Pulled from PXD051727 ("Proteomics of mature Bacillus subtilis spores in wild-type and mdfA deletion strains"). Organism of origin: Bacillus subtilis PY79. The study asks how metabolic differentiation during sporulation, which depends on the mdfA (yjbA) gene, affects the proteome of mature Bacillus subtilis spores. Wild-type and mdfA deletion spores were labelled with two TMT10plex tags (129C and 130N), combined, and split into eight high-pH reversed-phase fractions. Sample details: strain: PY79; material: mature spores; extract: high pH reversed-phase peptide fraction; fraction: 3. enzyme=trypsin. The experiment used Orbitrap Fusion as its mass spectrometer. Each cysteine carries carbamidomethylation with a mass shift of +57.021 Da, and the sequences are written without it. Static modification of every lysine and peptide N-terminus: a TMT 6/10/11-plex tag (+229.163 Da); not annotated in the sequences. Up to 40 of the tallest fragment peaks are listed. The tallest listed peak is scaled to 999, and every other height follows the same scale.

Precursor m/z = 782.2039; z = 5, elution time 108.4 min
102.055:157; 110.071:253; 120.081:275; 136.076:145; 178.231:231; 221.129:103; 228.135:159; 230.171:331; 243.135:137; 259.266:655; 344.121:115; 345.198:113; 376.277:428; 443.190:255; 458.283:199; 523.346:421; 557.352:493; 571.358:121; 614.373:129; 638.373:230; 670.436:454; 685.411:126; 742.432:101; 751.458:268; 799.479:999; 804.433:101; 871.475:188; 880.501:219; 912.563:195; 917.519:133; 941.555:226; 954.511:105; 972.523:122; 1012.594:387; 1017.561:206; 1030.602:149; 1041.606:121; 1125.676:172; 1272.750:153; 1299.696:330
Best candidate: DIVLELEEMGFEIEASHHEVAPGQHEIDFK, probability 90%
Molecular formula: C169[13C]8H270N40[15N]2O55S; Error: +7.2 ppm; Explained intensity: 60%; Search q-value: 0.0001
Marked peaks:
- 102.06: immonium E
- 110.07: immonium H
- 120.08: immonium F
- 230.17: whole tag
- 243.14: internal LE
- 345.20: b1
- 376.28: y1
- 458.28: b2
- 523.35: y2
- 557.35: b3
- 638.37: y3
- 670.44: b4
- 751.46: y4
- 799.48: b5
- 880.50: y5
- 912.56: b6
- 1017.56: y6
- 1041.61: b7
- 1299.70: y9